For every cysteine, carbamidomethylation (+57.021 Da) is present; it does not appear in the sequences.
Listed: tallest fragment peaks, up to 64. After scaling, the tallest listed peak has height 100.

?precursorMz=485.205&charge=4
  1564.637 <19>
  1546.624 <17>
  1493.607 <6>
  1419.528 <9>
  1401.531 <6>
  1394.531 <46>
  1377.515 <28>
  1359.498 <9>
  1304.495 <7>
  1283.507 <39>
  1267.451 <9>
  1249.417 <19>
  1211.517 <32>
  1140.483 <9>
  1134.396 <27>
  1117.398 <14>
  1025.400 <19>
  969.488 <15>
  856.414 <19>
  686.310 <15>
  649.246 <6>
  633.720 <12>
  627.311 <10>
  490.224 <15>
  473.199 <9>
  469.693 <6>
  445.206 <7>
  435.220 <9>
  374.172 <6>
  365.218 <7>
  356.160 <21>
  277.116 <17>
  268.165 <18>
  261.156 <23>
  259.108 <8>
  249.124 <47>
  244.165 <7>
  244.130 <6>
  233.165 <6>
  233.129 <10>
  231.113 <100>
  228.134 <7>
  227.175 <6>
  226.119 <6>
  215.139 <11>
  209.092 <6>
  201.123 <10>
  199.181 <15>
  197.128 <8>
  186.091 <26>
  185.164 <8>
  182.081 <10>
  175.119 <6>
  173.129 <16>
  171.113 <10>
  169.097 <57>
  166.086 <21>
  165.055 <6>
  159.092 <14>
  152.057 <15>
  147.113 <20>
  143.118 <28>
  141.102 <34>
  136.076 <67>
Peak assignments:
136.08 immonium Y
141.10 int PA-CO
143.12 int AV-CO
147.11 y1
159.09 immonium W
169.10 int PA
171.11 int AV
197.13 int VP
244.13 y2-NH3
249.12 a2
259.11 b2-H2O
261.16 y2
268.17 int PAV
277.12 b2
356.16 b3-H2O
365.22 int PAVP
374.17 b3
445.21 b4
473.20 y4-NH3
490.22 y4
649.25 y10(2+)
1117.40 y9-NH3
1134.40 y9
1283.51 b11-H2O
1377.52 y11-NH3
1394.53 y11
1493.61 y12
1546.62 y13-H2O
1564.64 y13
Match: EFPAVPYSAWDFNDNK and a calcium ion in place of two protons (+37.947 Da), position not fixed by the fragments
Chance of being right: 0.90

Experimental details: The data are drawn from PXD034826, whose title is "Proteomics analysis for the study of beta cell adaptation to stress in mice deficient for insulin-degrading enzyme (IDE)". The analysed material came from Mus musculus. Sample conditions: strain: NOD; material: pancreatic islets. Protease for the digest: trypsin. Instrument of acquisition: timsTOF. Where isotope peaks gave a fragment's charge, it was converted to its singly charged m/z.